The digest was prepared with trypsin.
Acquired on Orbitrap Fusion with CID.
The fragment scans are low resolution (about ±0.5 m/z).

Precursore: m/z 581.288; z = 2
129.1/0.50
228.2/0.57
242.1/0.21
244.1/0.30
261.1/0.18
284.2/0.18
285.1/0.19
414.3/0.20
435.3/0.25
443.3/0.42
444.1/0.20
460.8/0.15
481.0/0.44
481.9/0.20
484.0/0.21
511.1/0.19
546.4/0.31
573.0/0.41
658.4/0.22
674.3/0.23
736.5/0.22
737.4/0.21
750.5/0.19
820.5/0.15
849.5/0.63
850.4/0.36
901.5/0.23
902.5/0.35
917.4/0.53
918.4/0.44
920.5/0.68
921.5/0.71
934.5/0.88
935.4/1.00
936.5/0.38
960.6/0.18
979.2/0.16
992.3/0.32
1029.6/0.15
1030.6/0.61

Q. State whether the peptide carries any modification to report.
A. Nope.

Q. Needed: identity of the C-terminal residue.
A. Asparagine, N.

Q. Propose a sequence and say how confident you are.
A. KVPWFDQQN - 0.99

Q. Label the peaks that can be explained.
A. b2 = 228.2, y2 = 261.1, b4 = 511.1, b5 = 658.4, y6-NH3 = 820.5, b7 = 901.5, y7 = 934.5, b8 = 1029.6